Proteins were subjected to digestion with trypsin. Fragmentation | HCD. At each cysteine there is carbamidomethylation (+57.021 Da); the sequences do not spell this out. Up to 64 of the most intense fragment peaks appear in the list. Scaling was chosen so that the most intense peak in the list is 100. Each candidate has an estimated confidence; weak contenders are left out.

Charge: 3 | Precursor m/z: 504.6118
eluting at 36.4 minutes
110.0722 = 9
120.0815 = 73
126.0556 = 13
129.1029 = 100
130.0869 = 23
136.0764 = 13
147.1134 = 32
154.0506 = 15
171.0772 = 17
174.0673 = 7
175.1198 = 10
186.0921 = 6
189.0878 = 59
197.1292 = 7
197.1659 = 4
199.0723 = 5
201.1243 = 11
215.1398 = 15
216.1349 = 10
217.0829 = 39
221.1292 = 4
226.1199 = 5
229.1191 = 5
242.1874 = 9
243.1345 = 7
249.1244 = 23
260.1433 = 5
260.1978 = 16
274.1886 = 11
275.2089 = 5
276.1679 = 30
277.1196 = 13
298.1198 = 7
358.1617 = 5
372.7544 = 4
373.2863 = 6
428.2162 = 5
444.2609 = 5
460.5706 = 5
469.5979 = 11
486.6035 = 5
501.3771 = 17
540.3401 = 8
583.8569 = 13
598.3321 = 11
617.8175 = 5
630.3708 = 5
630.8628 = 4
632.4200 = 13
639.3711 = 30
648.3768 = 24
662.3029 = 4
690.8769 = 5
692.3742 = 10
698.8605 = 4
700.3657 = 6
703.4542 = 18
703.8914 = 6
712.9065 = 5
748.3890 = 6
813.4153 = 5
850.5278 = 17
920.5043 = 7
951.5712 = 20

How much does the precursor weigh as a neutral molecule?
The calculation (m/z − 1.00728) × 3 returns 1510.814 Da.

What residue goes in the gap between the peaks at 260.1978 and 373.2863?
The residue matching the gap of 113.0885 is leucine or isoleucine (L/I), residue mass 113.0841.

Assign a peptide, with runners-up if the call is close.
SEESKTFAMKILK (confidence 0.99)

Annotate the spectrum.
129.10: y1-H2O, 120.08: immonium F, 189.09: a2, 217.08: b2, 147.11: y1, 639.37: y11-H2O++, 648.38: y11++, 249.12: internal TF, 130.09: y1-NH3, 951.57: y8, 703.45: y6, 850.53: y7, 501.38: y4, 260.20: y2, 632.42: y5, 583.86: y10++, 216.13: internal SK, 242.19: y2-H2O, 540.34: y9++, 373.29: y3, 703.89: y12-H2O++, 712.91: y12++, 617.82: b11-H2O++, 260.14: internal MK, 199.07: b2-H2O, 221.13: internal TF-CO, 662.30: b6

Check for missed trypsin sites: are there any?
missed=2; after K5 and K10.

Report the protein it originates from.
cGMP-dependent protein kinase 1 (PRKG1, Q13976), residues 381 to 393.

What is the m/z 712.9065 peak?
What appears at m/z 712.9065 is y12++, namely the last 12 residues (EESKTFAMKILK), charge 2+.

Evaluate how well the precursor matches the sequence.
Calc. m/z 504.6094, error +4.7 ppm.